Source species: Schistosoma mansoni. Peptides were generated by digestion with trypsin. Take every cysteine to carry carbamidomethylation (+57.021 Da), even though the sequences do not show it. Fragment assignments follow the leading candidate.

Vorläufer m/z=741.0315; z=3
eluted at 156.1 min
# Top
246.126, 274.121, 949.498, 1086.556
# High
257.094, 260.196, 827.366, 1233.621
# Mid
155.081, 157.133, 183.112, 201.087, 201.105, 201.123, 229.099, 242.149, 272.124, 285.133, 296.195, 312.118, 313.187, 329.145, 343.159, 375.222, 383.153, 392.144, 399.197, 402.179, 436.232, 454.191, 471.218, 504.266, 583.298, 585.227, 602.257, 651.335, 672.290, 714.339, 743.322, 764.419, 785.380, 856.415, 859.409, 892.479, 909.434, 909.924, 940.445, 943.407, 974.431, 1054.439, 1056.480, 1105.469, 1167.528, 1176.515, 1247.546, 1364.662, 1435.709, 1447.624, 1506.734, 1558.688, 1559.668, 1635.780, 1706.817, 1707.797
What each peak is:
y2 +LK: 260.196
y3 +D: 375.222
y4 +E: 504.266
y5 +F: 651.335
y6 +L: 764.419
y7 +Q: 892.479
y8 +G: 949.498
y9 +H: 1086.556
y10 +F: 1233.621
y11 +M: 1364.662
y12 +A: 1435.709
y13 +A: 1506.734
y14 +E: 1635.780
y15 +A: 1706.817
b2 +IC: 274.121
b15 2+: 859.409
y16-NH3 2+: 909.434
a2: 246.126
internal AE: 201.087
internal IQ: 242.149
internal AEA: 272.124
internal FH: 285.133
internal IQA: 313.187
internal QAE: 329.145
internal AEAA: 343.159
internal FED: 392.144
internal CIQ: 402.179
internal HGQL: 436.232
ID: ICIQAEAAMFHGQLFEDLK
Estimated confidence: 0.99
Other candidates: none
Elemental formula: C99H153N25O29S2; Matched intensity: 65%; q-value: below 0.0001; Protein match: Pyruvate kinase (A0A3Q0KH21); Observed mass: 2220.073 Da; Stretches of unproven order: I1-C2, I3-Q4, L18-K19